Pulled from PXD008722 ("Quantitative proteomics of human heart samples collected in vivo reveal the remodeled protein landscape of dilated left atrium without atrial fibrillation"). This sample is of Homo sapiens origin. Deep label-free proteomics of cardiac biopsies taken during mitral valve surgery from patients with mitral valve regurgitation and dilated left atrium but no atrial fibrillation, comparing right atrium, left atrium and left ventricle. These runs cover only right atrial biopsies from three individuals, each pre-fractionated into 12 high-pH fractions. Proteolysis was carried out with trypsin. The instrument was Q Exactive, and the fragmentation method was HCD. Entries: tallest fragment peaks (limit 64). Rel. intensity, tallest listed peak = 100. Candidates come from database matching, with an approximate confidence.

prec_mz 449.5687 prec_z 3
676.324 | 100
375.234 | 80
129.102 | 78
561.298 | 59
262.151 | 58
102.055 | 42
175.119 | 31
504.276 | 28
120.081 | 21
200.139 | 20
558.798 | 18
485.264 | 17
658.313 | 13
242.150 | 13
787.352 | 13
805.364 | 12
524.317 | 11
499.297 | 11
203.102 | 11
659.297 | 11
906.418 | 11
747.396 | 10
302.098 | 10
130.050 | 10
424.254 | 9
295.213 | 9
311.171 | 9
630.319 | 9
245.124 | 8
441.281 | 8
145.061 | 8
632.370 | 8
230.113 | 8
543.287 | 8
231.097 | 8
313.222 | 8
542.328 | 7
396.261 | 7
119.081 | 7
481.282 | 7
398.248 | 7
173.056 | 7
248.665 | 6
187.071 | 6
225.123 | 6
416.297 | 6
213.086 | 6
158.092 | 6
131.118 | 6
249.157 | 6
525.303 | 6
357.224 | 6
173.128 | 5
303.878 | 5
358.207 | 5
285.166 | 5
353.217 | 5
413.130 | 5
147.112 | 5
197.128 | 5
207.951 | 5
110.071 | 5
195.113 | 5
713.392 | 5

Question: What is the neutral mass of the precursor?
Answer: Neutral mass: 1345.684 Da; formula: (m/z − 1.00728) × 3.

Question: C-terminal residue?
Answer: Arginine (R)

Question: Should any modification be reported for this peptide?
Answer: Yes - deamidation on N7.

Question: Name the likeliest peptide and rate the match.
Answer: AKLQTEN[Deamidated]GELSR
Estimated confidence: 0.98

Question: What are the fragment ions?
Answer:
ion	m/z
y1 +R	175.119
y2 +S	262.151
y3 +L	375.234
y4 +E	504.276
y5 +G	561.298
y6 +N[Deamidated]	676.324
y7 +E	805.364
y8 +T	906.418
b2 +AK	200.139
b3 +L	313.222
b4 +Q	441.281
b5 +T	542.328
y1-NH3	158.092
y2-NH3	245.124
y3-H2O	357.224
y3-NH3	358.207
y6-H2O	658.313
y6-NH3	659.297
y7-H2O	787.352
b3-H2O	295.213
b4-NH3	424.254
b5-H2O	524.317
b5-NH3	525.303
internal N[Deamidated]G-CO	145.061
internal N[Deamidated]G	173.056
internal GE	187.071
internal TE-CO	203.102
internal TE-H2O	213.086
internal QT	230.113
internal TE	231.097
internal LQ	242.150
internal EN[Deamidated]G	302.098
imm. E	102.055